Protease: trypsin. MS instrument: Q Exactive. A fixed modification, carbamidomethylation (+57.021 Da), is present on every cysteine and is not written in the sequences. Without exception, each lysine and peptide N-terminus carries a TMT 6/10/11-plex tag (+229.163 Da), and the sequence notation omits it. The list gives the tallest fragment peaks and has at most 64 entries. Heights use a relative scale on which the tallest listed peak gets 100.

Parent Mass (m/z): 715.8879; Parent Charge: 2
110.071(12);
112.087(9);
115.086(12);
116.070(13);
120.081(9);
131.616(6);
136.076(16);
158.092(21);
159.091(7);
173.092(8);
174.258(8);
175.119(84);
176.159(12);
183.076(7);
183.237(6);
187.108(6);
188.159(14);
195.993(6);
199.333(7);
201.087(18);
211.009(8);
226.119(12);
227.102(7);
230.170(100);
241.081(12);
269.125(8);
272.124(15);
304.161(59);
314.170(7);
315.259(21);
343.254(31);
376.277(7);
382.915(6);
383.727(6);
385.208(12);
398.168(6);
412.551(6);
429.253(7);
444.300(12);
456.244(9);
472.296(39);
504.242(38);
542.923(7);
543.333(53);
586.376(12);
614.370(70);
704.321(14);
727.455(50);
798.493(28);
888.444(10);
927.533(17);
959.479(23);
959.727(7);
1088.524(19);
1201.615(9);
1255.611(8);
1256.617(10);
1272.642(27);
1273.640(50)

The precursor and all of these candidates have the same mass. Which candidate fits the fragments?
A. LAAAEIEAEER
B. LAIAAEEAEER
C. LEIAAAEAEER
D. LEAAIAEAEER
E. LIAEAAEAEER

The answer is LEAAIAEAEER, option D. The counts of b and y ions that match are 7 for A, 7 for B, 11 for C, 14 for D and 9 for E.

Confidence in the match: 0.99
Assigned peaks:
112.087: imm R-17
158.092: y1-17
173.092: int(EA-28)
175.119: y1
183.076: int(EA-18)
201.087: int(EA)
230.170: whole tag
272.124: int(EAA)
304.161: y2
314.170: int(IAE)
315.259: a1
343.254: b1
385.208: int(EAAI)
444.300: a2
472.296: b2
504.242: y4
543.333: b3
586.376: a4
614.370: b4
704.321: y6
727.455: b5
798.493: b6
888.444: y8
927.533: b7
959.479: y9
1088.524: y10